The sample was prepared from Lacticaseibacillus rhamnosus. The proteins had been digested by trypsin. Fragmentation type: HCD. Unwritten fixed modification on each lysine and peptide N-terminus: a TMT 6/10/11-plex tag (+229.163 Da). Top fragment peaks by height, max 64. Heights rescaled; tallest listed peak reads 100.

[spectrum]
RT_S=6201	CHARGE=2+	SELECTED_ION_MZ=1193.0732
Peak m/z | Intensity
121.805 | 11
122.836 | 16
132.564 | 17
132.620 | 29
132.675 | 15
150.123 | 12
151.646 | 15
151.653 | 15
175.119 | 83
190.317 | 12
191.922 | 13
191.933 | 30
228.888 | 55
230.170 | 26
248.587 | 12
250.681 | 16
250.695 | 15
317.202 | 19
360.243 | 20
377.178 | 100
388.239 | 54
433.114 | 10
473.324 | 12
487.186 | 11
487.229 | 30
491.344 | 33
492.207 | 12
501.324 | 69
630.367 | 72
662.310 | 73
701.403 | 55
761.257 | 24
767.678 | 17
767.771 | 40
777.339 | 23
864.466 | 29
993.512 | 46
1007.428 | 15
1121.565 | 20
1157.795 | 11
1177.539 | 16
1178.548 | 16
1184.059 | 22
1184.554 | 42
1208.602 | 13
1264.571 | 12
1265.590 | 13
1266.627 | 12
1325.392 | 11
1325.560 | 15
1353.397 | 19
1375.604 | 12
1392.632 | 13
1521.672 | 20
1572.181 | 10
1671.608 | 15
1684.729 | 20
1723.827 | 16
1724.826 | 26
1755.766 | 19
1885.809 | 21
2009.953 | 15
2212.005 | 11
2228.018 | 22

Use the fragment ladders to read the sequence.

Given a precursor m/z of 1193.0732 and a charge of 2+, the neutral mass equals 2384.132 Da.

y series, reading in from the C-terminus, initial value water plus a proton (19.018):
y1 175.119: +156.101 = R
y3 377.178: +202.059 = a gap, perhaps A + M, or C + V, or D + S
y4 492.207: +115.029 = D
y6 662.310: +170.103 = a gap, perhaps A + V, or G + L/I
y7 777.339: +115.029 = D
y9 1007.428: +230.089 = a gap, perhaps E + T, or M + V
y11 1177.539: +170.111 = a gap, perhaps A + V, or G + L/I
y12 1264.571: +87.032 = S
y13 1392.632: +128.061 = Q
y14 1521.672: +129.040 = E
y15 1684.729: +163.057 = Y
y16 1755.766: +71.037 = A
From the last y ion to the whole peptide (MH+): 629.37 = unidentified residues

b series (read from the N-terminus; start 1.007, a proton):
b1 317.202: +316.195 = S with the terminal +229.16
b2 388.239: +71.037 = A
b3 501.324: +113.085 = L/I
b4 630.367: +129.043 = E
b5 701.403: +71.036 = A
b6 864.466: +163.063 = Y
b7 993.512: +129.046 = E
b8 1121.565: +128.053 = Q
b9 1208.602: +87.037 = S
b(n) 1723.827: +515.225 = unidentified residues

Combined: SALEAYEQS[gap 170.111][gap 230.089]D[gap 170.103]D[gap 202.059]R. These steps give only the mass of each gap. L stands for leucine or isoleucine, which have the same mass.

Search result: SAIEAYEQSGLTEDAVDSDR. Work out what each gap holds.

GL weighs 170.106, for the gap of 170.111.
TE weighs 230.090, for the gap of 230.089.
AV weighs 170.106, for the gap of 170.103.
SD weighs 202.059, for the gap of 202.059.
Whole peptide: calculated 2384.118 Da, measured 2384.132.

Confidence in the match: high
Matched peaks:
mz,ion
175.12,y1
230.17,whole tag
317.20,b1
360.24,a2
377.18,y3
388.24,b2
473.32,a3
492.21,y4
501.32,b3
630.37,b4
662.31,y6
701.40,b5
777.34,y7
864.47,b6
993.51,b7
1007.43,y9
1121.57,b8
1177.54,y11
1178.55,y11 13C
1184.06,precursor-H2O++
1184.55,precursor-NH3++
1208.60,b9
1264.57,y12
1375.60,y13-NH3
1392.63,y13
1521.67,y14
1684.73,y15
1723.83,b14
1724.83,b14 13C
1755.77,y16